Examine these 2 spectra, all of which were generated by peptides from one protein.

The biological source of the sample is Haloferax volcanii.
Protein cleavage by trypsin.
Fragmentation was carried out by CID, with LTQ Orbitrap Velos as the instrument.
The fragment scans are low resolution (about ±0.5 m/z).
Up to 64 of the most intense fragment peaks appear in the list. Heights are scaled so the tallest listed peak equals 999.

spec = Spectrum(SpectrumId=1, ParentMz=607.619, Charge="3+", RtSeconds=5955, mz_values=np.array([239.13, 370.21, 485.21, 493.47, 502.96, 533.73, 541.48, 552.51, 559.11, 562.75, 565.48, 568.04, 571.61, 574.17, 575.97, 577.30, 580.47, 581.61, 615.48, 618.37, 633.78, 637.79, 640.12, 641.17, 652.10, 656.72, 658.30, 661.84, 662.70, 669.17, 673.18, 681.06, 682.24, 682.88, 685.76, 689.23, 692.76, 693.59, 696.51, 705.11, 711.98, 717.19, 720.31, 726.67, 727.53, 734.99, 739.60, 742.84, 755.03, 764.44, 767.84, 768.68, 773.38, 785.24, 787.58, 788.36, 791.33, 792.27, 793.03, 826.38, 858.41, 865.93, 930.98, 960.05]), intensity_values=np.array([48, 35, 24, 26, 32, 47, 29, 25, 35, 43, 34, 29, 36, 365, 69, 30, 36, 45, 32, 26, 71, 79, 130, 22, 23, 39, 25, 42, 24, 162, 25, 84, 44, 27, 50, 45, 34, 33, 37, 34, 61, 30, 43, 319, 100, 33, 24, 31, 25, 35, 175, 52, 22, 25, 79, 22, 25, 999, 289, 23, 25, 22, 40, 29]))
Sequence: THMDAAEMVERVFER, 99%
Peak annotations: 239.13 b2 | 370.21 b3 | 485.21 b4 | 574.17 y14^3 | 669.17 y11^2 | 726.67 y12^2 | 792.27 y13^2

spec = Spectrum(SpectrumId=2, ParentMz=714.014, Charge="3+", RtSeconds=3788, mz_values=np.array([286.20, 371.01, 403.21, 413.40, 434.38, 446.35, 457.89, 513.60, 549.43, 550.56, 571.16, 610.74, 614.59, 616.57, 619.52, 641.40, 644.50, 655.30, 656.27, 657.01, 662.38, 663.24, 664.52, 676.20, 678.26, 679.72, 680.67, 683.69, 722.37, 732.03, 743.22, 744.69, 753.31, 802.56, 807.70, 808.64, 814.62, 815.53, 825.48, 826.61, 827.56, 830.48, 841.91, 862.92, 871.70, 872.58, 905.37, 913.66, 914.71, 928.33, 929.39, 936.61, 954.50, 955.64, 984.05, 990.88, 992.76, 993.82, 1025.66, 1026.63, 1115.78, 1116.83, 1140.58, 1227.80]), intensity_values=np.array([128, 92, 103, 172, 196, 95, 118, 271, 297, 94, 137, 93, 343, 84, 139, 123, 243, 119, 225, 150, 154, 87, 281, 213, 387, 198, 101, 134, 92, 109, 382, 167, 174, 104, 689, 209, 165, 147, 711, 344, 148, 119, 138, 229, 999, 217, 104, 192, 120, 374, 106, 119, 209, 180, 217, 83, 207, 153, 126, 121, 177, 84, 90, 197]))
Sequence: GVEIKESAVSDAEFEDMKR, 99%
Peak annotations: 286.20 b3 | 413.40 y6^2 | 434.38 y3 | 549.43 y4 | 550.56 y4 iso1 | 571.16 y9^2 | 614.59 y10^2 | 678.26 y5 | 732.03 b14^2 | 743.22 y13^2 | 807.70 y14^2 | 814.62 b8 | 825.48 y6 | 826.61 y6 iso1 | 871.70 y15^2 | 913.66 b9 | 914.71 b9 iso1 | 928.33 y16^2 | 954.50 y7 | 992.76 y17^2 | 1025.66 y8 | 1115.78 b11 | 1116.83 b11 iso1 | 1140.58 y9 | 1227.80 y10

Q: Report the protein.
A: HD domain-containing protein (FQA18_16335, A0A558G785).

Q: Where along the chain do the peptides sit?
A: GVEIKESAVSDAEFEDMKR (2-20), THMDAAEMVERVFER (170-184).

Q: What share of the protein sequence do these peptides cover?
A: In residues: 34 of 230, or 15%.